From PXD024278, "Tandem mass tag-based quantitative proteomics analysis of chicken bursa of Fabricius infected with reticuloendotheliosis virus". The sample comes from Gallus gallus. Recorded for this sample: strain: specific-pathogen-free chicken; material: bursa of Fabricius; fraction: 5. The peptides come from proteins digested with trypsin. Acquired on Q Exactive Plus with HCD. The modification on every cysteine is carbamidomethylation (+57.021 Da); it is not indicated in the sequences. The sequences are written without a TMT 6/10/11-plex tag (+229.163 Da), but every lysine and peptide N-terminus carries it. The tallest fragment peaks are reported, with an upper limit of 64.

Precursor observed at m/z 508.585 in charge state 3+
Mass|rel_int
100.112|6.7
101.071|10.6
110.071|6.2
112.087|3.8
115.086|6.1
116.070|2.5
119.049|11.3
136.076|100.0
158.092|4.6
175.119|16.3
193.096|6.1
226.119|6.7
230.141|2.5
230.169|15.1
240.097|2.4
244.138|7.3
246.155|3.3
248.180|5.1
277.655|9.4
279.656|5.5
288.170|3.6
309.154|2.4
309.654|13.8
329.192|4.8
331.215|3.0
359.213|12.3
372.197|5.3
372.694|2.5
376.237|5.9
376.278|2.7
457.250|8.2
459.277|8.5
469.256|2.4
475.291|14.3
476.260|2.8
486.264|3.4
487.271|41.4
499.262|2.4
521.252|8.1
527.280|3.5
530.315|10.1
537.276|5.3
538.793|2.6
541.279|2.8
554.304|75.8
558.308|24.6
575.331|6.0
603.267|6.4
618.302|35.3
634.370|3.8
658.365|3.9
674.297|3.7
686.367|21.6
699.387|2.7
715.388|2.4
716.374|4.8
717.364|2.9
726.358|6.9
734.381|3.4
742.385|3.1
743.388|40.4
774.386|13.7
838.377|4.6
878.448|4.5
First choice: EQAQGYPQM[Oxidation]AR
Reliability: 99%
Elemental formula: C61[13C]4H103N18[15N]O21S
Theoretical neutral mass: 1522.7401 Da
Intensity explained: 75%
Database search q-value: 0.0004
Observed mass: 1522.733 Da
Interpreted peaks: imm. Y 136.076 | y5-CH4SO 554.304 | b2 487.271 | b5 743.388 | y5 618.302 | b3 558.308 | b4 686.367 | y1 175.119 | whole tag 230.169 | y5^2+ 309.654 | y7-CH4SO 774.386 | b1 359.213 | imm. Q 101.071 | a3 530.315 | y5-CH4SO^2+ 277.655 | a2 459.277 | y4-CH4SO 457.250 | y4 521.252 | b5-NH3 726.358 | int. PQ 226.119 | y3-CH4SO 329.192 | y1-NH3 158.092 | imm. R-NH3 112.087 | y2 246.155 | a1 331.215 | y6-CH4SO 717.364 | b3-NH3 541.279 | a5 715.388 | b2-H2O 469.256